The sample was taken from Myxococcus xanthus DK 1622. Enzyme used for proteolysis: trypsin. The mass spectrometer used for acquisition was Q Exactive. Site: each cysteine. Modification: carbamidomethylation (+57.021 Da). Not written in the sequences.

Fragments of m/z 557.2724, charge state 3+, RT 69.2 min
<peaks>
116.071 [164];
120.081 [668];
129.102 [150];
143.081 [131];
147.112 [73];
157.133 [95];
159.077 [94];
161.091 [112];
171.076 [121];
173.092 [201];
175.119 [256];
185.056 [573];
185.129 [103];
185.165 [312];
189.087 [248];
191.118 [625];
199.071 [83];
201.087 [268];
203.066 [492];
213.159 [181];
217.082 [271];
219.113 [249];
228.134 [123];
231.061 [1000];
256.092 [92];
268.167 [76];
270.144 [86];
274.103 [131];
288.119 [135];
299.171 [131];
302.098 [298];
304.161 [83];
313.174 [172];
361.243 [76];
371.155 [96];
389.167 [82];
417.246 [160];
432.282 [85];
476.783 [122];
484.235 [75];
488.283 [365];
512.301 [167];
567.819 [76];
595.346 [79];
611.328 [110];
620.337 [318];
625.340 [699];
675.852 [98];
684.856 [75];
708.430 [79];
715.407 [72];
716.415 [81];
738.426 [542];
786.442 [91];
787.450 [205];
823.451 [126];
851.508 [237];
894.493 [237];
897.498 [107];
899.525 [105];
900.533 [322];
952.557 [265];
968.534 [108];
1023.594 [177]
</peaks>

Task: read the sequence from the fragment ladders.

The neutral mass of the precursor (m/z 557.2724, 3+) is 1668.795 Da.

In the y series, reading runs from the C-terminus and begins at water plus a proton (19.018):
y1 175.119: +156.101 = R
y2 304.161: +129.042 = E
y3 417.246: +113.085 = L/I
y4 488.283: +71.037 = A
y5 625.340: +137.057 = H
y6 738.426: +113.086 = L/I
y7 851.508: +113.082 = L/I
y8 952.557: +101.049 = T
y9 1023.594: +71.037 = A
Remaining mass between the last y ion and MH+: 646.21 = residues left unassigned

The b ions, taken from the N-terminus, build up from a proton (1.007):
b2 231.061: +230.054 = maybe D + D
b3 302.098: +71.037 = A

Between the cleavages of b 302.098 and y 1023.594, by the precursor mass: 345.12 = residues left unassigned

From these steps alone: <230.054>A<345.12>ATLLHALER. Any L could be I.

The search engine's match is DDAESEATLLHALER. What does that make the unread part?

Gap 230.054 -> DD (230.054)
Gap 345.12 -> ESE (345.117)
Its calculated mass is 1668.795 Da, and the precursor gives 1668.795.

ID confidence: 99%
Explained peaks: b2 (231.06); y5 (625.34); y6 (738.43); a2 (203.07); y4 (488.28); y11^2+ (620.34); b3 (302.10); internal ES (217.08); internal AE (201.09); y8 (952.56); y1 (175.12); internal ES-CO (189.09); y7 (851.51); internal AT (173.09); y9 (1023.59); y5^2+ (313.17); y9^2+ (512.30); y3 (417.25); internal AES (288.12); a3 (274.10); y8^2+ (476.78); y11-H2O^2+ (611.33); internal AL (185.13); y12-H2O^2+ (675.85); internal AL-CO (157.13); internal ES-H2O (199.07); y2 (304.16); internal SEAT (389.17); y10-H2O^2+ (567.82); y12^2+ (684.86)